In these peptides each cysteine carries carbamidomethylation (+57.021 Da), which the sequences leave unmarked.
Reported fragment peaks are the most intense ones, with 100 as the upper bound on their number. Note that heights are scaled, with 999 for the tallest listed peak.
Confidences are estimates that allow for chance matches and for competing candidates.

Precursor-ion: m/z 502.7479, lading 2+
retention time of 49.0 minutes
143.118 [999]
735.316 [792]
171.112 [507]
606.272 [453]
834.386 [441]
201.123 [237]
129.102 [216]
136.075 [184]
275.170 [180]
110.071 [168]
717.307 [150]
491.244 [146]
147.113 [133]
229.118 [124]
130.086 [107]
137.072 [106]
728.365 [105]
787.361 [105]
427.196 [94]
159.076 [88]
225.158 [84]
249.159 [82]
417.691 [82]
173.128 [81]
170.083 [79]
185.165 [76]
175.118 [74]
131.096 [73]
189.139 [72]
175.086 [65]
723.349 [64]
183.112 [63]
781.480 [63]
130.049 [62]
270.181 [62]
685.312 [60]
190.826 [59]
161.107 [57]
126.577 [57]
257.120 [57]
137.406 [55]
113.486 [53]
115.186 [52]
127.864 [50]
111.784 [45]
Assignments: y1 at 147.113 | y3 at 275.170 | y5 at 491.244 | y6 at 606.272 | y7 at 735.316 | y8 at 834.386 | y8(2+) at 417.691 | b2 at 171.112 | b3 at 270.181 | y1-H2O at 129.102 | y1-NH3 at 130.086 | y2-NH3 at 201.123 | y7-H2O at 717.307 | a2 at 143.118 | int VE at 229.118
Suggested sequence: GLVEDSEGAK, 99%
Molecular formula: C41H69N11O18 | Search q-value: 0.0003 | Protein: arginine--tRNA ligase (LOC112288833, A0A2K1JSZ7) | Location: 393-402 | Taxon: Physcomitrium patens | Measured neutral mass: 1003.481 Da | Stretches of unproven order: G1-L2, S6-E7, G8-A9

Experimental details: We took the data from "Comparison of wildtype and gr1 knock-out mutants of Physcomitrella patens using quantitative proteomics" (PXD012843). The analysed material came from Physcomitrium patens. Sample details: material: protonema; treatment: high light; time: 1 h; mixed genotypes: wild type background (plastid roGFP2 sensor line) and gr1 knockout. Digested with trypsin. The instrument in this experiment was Q Exactive; ions were fragmented by HCD.